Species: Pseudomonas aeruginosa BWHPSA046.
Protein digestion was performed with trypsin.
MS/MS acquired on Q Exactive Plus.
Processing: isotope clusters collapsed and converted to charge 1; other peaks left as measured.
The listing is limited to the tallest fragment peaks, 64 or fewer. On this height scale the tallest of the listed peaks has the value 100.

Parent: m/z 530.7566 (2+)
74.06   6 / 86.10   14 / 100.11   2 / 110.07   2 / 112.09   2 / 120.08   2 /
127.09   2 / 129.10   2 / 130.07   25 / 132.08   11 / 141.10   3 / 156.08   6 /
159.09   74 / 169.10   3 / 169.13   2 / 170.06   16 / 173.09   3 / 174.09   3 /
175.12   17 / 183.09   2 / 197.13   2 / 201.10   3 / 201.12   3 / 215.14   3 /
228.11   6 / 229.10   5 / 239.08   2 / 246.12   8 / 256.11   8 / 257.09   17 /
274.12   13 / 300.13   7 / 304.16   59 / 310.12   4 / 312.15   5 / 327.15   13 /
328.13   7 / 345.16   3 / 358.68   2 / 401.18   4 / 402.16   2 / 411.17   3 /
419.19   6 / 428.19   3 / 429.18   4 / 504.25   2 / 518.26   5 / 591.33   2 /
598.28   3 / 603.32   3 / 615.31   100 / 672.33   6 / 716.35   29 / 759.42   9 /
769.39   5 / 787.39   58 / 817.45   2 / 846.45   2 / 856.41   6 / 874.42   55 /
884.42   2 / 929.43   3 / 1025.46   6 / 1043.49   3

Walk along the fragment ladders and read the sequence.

The precursor at m/z 530.7566 with charge 2+ has a neutral mass of 1059.499 Da.

y ions read from the C-terminal end; the starting point is water plus a proton (19.018):
y1 175.12: +156.10 = R
y2 304.16: +129.04 = E
y3 419.19: +115.03 = D
y4 518.26: +99.07 = V
y5 615.31: +97.05 = P
y6 716.35: +101.04 = T
y7 787.39: +71.04 = A
y8 874.42: +87.03 = S
Gap between the last y ion and the whole peptide (MH+): 186.09 = W

b series, N-terminal residue first, counted from a proton (1.007):
b2 274.12: +273.11 = perhaps C(+57.02) + L/I, or S + W (order unknown)
b3 345.16: +71.04 = A

Match = WSATPVDER, mass (calc.) = 1059.499 Da.

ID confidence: 0.99
Ions assigned:
175.12 y1 +R
304.16 y2 +E
419.19 y3 +D
518.26 y4 +V
615.31 y5 +P
716.35 y6 +T
358.68 y6^2
787.39 y7 +A
874.42 y8 +S
274.12 b2 +WS
345.16 b3 +A
401.18 y3-H2O
402.16 y3-NH3
598.28 y5-NH3
769.39 y7-H2O
856.41 y8-H2O
256.11 b2-H2O
327.15 b3-H2O
428.19 b4-H2O
246.12 a2
169.13 int(PV-CO)
173.09 int(AT)
197.13 int(PV)
312.15 int(PVD)
74.06 T immonium
112.09 R-NH3 immonium
159.09 W immonium